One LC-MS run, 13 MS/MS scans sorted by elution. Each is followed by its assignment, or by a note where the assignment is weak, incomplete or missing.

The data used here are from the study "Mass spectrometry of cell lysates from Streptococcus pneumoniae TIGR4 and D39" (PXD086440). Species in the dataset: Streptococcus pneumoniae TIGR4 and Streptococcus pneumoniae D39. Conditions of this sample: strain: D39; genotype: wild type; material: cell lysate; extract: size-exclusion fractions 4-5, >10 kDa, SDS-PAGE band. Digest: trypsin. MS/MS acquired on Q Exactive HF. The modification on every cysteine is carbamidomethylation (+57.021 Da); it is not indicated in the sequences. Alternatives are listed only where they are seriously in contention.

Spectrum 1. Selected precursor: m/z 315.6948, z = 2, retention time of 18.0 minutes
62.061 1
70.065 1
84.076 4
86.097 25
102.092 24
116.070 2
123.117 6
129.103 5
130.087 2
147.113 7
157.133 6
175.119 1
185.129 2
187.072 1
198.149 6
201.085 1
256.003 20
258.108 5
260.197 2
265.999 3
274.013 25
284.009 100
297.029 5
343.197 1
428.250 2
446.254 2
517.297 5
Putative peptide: no peptide assigned

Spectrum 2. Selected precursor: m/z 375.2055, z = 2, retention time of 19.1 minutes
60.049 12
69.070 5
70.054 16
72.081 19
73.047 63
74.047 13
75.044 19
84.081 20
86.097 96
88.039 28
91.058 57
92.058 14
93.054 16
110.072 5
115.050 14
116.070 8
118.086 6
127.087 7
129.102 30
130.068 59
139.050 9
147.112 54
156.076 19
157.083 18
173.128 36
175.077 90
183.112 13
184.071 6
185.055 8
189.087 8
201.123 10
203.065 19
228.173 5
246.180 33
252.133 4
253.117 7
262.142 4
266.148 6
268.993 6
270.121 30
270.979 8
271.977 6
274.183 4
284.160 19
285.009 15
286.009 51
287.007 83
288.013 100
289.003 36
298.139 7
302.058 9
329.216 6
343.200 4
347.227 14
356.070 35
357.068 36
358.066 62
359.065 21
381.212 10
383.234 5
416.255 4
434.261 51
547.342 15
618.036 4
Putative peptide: DSISTVK
Reliability: probable, 85%
Mass error: -0.3 ppm
Intensity explained: 27%
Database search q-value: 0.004
Taxon: Streptococcus pneumoniae
Peak identities: 147.11 is y1, 246.18 is y2, 347.23 is y3, 434.26 is y4, 547.34 is y5, 203.07 is b2, 129.10 is y1-H2O, 329.22 is y3-H2O, 185.06 is b2-H2O, 298.14 is b3-H2O, 88.04 is a1, 72.08 is Imm-V, 84.08 is Imm-K-NH3, 86.10 is Imm-L/I

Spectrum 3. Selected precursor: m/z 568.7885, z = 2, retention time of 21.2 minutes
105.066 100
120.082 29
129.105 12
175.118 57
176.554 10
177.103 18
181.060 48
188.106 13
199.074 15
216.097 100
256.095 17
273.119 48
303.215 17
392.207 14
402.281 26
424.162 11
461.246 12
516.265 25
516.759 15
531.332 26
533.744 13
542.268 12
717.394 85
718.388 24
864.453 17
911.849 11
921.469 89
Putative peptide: SQGFGEEVKR
Reliability: confident, 99%
Mass error: +0.2 ppm
Intensity explained: 68%
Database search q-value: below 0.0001
Taxon: Streptococcus pneumoniae
Peak identities: 175.12 is y1, 303.22 is y2, 402.28 is y3, 531.33 is y4, 717.39 is y6, 864.45 is y7, 921.47 is y8, 461.25 is y8^2+, 216.10 is b2, 273.12 is b3, 516.27 is y9-H2O^2+, 516.76 is y9-NH3^2+, 199.07 is b2-NH3, 256.10 is b3-NH3, 188.11 is a2, 120.08 is Imm-F

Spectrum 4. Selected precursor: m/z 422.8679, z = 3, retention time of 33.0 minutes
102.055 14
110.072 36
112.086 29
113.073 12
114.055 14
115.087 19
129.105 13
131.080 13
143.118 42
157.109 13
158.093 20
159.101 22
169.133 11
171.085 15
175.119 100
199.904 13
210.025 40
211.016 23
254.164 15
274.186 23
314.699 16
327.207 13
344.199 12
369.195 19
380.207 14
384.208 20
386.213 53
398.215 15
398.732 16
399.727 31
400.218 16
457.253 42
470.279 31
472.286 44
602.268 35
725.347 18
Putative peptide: unidentified

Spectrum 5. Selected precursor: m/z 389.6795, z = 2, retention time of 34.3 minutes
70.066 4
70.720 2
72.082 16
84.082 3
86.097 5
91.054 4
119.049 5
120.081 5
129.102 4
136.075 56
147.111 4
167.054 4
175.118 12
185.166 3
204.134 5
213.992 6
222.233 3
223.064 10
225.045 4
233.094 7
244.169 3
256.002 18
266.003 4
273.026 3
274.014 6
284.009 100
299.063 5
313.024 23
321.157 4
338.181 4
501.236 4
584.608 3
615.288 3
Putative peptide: no reliable match

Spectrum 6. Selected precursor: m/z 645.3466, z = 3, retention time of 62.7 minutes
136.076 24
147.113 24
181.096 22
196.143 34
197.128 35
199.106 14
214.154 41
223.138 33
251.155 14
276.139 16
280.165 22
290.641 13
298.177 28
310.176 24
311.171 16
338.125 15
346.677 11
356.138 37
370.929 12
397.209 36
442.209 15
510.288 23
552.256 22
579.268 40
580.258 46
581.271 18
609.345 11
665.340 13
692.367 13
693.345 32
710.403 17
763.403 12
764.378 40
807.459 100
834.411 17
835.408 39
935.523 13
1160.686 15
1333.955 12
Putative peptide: QLSMHIAAM(ox)KPTVLSYK
Reliability: probable, 90%
Mass error: +0.7 ppm
Intensity explained: 71%
Taxon: Streptococcus pneumoniae
Peak identities: 147.11 is y1, 310.18 is y2, 397.21 is y3, 199.11 is y3^2+, 510.29 is y4, 710.40 is y6, 807.46 is y7, 311.17 is b3-H2O, 442.21 is b4-H2O, 579.27 is b5-H2O, 580.26 is b5-NH3, 692.37 is b6-H2O, 693.35 is b6-NH3, 346.68 is b6-H2O^2+, 763.40 is b7-H2O, 764.38 is b7-NH3, 835.41 is b8-NH3, 214.15 is a2, 276.14 is int M(ox)K, 280.17 is int PTV-H2O, 298.18 is int PTV, 338.13 is int SMH-H2O, 356.14 is int SMH, 136.08 is Imm-Y

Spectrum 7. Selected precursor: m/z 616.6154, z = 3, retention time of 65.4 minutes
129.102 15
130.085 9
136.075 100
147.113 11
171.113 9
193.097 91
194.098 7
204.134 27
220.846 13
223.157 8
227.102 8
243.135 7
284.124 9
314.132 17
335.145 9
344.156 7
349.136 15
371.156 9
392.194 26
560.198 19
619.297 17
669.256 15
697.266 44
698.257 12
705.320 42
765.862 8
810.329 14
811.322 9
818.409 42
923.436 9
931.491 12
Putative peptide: GYPTDMDHIISPEGMGK
Reliability: probable, 90%
Mass error: +0.8 ppm
Intensity explained: 69%
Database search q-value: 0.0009
Taxon: Streptococcus pneumoniae
Peak identities: 147.11 is y1, 204.13 is y2, 392.19 is y4, 705.32 is y7, 818.41 is y8, 931.49 is y9, 129.10 is y1-H2O, 130.09 is y1-NH3, 344.16 is y7-H2O^2+, 193.10 is a2, 227.10 is int PE, 284.12 is int PEG, 314.13 is int PTD, 371.16 is int SPEG, 560.20 is int PTDMD, 136.08 is Imm-Y

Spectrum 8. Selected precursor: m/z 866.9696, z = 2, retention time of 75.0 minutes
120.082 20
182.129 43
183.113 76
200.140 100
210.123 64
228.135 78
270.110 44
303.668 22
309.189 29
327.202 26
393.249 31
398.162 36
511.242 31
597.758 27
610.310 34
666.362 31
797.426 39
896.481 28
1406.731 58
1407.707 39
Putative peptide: QVVPGDQLVMTATFVK
Reliability: probable, 90%
Mass error: +1.0 ppm
Intensity explained: 60%
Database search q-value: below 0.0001
Taxon: Streptococcus pneumoniae
Peak identities: 393.25 is y3, 797.43 is y7, 896.48 is y8, 1406.73 is y13, 228.14 is b2, 327.20 is b3, 210.12 is b2-H2O, 309.19 is b3-H2O, 200.14 is a2, 270.11 is int PGD, 120.08 is Imm-F

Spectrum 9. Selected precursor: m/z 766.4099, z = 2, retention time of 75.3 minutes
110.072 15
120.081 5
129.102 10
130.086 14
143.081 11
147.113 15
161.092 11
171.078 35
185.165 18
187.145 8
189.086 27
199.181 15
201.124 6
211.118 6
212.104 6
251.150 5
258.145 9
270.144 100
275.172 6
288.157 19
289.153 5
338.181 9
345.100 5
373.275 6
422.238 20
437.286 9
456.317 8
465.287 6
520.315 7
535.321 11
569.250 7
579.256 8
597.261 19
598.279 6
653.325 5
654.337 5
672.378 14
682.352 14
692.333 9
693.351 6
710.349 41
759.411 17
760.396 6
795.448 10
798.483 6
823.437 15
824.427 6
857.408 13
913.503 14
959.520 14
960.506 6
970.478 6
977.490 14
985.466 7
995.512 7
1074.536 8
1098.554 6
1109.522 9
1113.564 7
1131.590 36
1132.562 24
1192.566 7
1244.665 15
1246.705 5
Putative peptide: STVIGDSLSHIFQK
Reliability: confident, 99%
Mass error: +0.7 ppm
Intensity explained: 52%
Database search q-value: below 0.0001
Taxon: Streptococcus pneumoniae
Peak identities: 147.11 is y1, 275.17 is y2, 422.24 is y3, 535.32 is y4, 672.38 is y5, 759.41 is y6, 959.52 is y8, 1131.59 is y10, 1244.67 is y11, 189.09 is b2, 288.16 is b3, 693.35 is b13^2+, 129.10 is y1-H2O, 130.09 is y1-NH3, 258.15 is y2-NH3, 1113.56 is y10-H2O, 171.08 is b2-H2O, 270.14 is b3-H2O, 161.09 is a2, 201.12 is int TV, 251.15 is int HI, 338.18 is int LSH, 110.07 is Imm-H, 120.08 is Imm-F

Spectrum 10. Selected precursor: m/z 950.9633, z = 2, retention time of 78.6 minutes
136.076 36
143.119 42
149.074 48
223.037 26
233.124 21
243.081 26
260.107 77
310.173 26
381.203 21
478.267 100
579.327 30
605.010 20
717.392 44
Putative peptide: MQLGSWEYDIVTPAYK
Reliability: possible, 60%
Peak identities: 310.17 is y2, 478.27 is y4, 260.11 is b2, 243.08 is b2-NH3, 136.08 is Imm-Y

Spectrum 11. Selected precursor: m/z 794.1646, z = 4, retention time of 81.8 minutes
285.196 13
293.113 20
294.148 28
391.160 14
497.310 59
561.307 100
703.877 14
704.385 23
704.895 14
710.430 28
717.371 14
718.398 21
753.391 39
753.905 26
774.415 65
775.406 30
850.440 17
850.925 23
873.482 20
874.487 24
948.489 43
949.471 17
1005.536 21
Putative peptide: VPHLADLKPSGQYVFQDLYEVGGVPAVM(ox)K
Reliability: possible, 60%
Peak identities: 294.15 is y2, 561.31 is y5, 774.42 is y8, 873.48 is y9, 703.88 is b13^2+, 948.49 is b17^2+, 497.31 is y5-CH4SO, 293.11 is int YE, 391.16 is int FQD, 704.39 is b13^2+ M+1

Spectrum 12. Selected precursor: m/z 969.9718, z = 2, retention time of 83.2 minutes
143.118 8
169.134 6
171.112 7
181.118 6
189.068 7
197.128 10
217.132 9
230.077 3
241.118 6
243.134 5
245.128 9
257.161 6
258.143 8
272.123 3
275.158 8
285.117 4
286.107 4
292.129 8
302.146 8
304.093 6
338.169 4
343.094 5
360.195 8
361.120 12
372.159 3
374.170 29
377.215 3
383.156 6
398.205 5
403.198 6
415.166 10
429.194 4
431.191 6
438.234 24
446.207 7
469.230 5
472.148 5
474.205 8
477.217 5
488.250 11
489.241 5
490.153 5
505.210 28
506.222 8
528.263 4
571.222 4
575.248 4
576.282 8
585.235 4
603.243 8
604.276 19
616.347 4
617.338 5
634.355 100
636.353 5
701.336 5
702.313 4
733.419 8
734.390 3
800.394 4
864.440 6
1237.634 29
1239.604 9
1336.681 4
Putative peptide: GDMGIEVPFEMVPVYQK
Reliability: confident, 99%
Mass error: +1.2 ppm
Intensity explained: 57%
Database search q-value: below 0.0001
Taxon: Streptococcus pneumoniae
Peak identities: 438.23 is y3, 634.36 is y5, 733.42 is y6, 1237.63 is y10, 1336.68 is y11, 304.09 is b3, 361.12 is b4, 474.21 is b5, 603.24 is b6, 702.31 is b7, 257.16 is y2-H2O, 258.14 is y2-NH3, 617.34 is y5-NH3, 488.25 is y8-H2O^2+, 585.24 is b6-H2O, 446.21 is a5, 575.25 is a6, 374.17 is int PFE, 505.21 is int PFEM, 604.28 is int PFEMV, 701.34 is int PFEMVP

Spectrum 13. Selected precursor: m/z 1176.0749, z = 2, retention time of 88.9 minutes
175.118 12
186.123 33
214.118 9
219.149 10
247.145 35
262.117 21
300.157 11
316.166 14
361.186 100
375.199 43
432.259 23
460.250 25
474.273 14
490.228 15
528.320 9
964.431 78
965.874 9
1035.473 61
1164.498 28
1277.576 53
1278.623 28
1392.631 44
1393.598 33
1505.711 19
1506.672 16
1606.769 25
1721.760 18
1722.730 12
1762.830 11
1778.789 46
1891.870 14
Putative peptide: VFNVLGDTIDLEAPFTEDAER
Reliability: confident, 99%
Mass error: +1.0 ppm
Intensity explained: 84%
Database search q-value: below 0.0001
Taxon: Streptococcus pneumoniae
Peak identities: 175.12 is y1, 375.20 is y3, 490.23 is y4, 964.43 is y8, 1035.47 is y9, 1164.50 is y10, 1277.58 is y11, 1392.63 is y12, 1505.71 is y13, 1606.77 is y14, 1721.76 is y15, 1778.79 is y16, 1891.87 is y17, 247.15 is b2, 361.19 is b3, 460.25 is b4, 219.15 is a2, 432.26 is a4, 186.12 is int NV-CO, 214.12 is int NV, 262.12 is int FN, 316.17 is int APF